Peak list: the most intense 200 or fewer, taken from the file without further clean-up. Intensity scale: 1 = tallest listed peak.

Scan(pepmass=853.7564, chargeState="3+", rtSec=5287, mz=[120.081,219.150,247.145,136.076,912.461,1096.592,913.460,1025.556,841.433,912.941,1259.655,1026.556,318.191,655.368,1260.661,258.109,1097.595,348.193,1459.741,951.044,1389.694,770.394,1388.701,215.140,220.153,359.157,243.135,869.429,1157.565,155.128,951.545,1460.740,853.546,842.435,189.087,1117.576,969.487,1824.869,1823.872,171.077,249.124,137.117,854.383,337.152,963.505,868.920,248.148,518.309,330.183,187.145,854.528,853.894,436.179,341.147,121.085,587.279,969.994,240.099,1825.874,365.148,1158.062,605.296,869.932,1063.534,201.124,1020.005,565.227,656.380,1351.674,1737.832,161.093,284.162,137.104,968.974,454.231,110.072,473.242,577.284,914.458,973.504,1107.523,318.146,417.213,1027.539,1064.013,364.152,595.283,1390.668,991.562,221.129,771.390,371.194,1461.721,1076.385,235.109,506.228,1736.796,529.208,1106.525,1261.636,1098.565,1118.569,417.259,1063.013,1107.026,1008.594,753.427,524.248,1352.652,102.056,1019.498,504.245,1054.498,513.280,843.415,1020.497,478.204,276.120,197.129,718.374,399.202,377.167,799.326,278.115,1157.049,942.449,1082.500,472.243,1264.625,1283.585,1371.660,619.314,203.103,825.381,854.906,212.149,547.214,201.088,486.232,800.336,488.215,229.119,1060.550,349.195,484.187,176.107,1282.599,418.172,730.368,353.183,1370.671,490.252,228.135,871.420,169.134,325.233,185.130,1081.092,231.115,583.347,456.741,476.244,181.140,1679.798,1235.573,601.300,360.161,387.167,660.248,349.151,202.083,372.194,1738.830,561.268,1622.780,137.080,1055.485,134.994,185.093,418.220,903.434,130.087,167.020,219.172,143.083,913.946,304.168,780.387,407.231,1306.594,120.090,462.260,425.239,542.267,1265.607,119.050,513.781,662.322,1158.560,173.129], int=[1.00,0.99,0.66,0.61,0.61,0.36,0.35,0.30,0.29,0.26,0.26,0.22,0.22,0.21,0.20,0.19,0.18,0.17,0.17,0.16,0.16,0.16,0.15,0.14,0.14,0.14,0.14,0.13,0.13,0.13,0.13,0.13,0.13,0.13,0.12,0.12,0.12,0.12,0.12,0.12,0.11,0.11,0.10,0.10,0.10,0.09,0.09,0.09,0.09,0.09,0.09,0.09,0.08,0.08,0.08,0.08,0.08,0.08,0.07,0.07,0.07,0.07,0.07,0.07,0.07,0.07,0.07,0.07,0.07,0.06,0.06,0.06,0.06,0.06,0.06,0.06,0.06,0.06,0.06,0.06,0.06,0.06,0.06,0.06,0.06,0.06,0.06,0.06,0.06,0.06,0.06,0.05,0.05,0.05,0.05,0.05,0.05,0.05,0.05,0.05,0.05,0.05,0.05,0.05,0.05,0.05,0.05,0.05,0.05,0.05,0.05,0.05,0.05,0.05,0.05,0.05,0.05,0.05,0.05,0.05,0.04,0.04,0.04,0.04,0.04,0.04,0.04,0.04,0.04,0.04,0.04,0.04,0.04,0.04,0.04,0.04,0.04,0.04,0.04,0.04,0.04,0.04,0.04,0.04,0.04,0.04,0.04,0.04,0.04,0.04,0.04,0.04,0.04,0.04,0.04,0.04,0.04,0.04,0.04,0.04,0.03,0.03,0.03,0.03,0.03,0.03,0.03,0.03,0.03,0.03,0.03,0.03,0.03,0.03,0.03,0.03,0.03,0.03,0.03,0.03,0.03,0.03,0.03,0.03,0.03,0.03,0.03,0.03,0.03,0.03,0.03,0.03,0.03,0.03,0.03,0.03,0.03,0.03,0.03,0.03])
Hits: {"VFTSSTISGGYAEYALAADHTVYK[+8.0142]": "99%"}
Formula: C110[13C]6H171N25[15N]2O38
Calculated mass: 2558.2420 Da
Explained intensity: 66%
Bond coverage: 22 of 23
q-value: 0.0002
Source protein: Quinone oxidoreductase (CRYZ, Q08257)
Protein's organism: Homo sapiens
Observed mass: 2558.247 Da
Order taken from the database: V1-F2
Peak annotations: 155.128 y1 +K[+8.0142], 318.191 y2 +Y, 417.259 y3 +V, 518.309 y4 +T, 655.368 y5 +H, 770.394 y6 +D, 841.433 y7 +A, 912.461 y8 +A, 456.741 y8 2+, 1025.556 y9 +L, 513.280 y9 2+, 1096.592 y10 +A, 1259.655 y11 +Y, 1388.701 y12 +E, 1459.741 y13 +A, 730.368 y13 2+, 1622.780 y14 +Y, 1679.798 y15 +G, 868.920 y16 2+ +G, 1823.872 y17 +S, 968.974 y18 2+ +I, 1019.498 y19 2+ +T, 1063.013 y20 2+ +S, 1106.525 y21 2+ +S, 1157.049 y22 2+ +T, 247.145 b2 +VF, 348.193 b3 +T, 137.117 y1-H2O, 1370.671 y12-H2O, 1371.660 y12-NH3, 903.434 y17-H2O 2+, 1054.498 y20-NH3 2+, 330.183 b3-H2O, 417.213 b4-H2O, 504.245 b5-H2O, 605.296 b6-H2O, 718.374 b7-H2O, 1282.599 b13-H2O, 219.150 a2, 143.083 internal AA, 161.093 internal TS-CO, 171.077 internal TS-H2O, 173.129 internal IS-CO, 185.130 internal AL, 187.145 internal TI-CO, 189.087 internal TS, 197.129 internal TI-H2O, 201.088 internal AE, 201.124 internal IS, 202.083 internal SGG, 215.140 internal TI, 221.129 internal FT-CO, 231.115 internal FT-H2O, 235.109 internal YA, 249.124 internal FT, 258.109 internal AAD, 276.120 internal TSS, 278.115 internal GGY, 349.151 internal GGYA, 364.152 internal YAE, 365.148 internal SGGY, 371.194 internal LAAD, 377.167 internal TSST, 102.056 E immonium, 110.072 H immonium, 120.081 F immonium, 136.076 Y immonium, 121.085 F immonium 13C, 137.080 Y immonium 13C, 220.153 a2 13C, 248.148 b2 13C, 349.195 b3 13C, 418.220 b4-H2O 13C, 513.781 y9 2+ 13C, 842.435 y7 13C, 869.429 y16 2+ 13C, 869.932 y16 2+ 13C2, 913.460 y8 13C, 914.458 y8 13C2, 1020.005 y19 2+ 13C, 1026.556 y9 13C, 1097.595 y10 13C, 1107.026 y21 2+ 13C, 1107.523 y21 2+ 13C2, 1260.661 y11 13C, 1389.694 y12 13C, 1460.740 y13 13C, 1824.869 y17 13C, 1825.874 y17 13C2

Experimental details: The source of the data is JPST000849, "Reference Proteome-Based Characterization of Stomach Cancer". Origin (species): Homo sapiens. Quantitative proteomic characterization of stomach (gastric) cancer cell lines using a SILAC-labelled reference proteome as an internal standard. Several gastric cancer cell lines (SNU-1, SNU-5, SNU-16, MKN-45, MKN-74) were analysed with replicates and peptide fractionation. The sample: strain: SNU-16; material: cells; health: stomach cancer; fraction: fraction 6. Proteins were digested with trypsin. Precursors were fragmented using HCD; instrument: Q Exactive.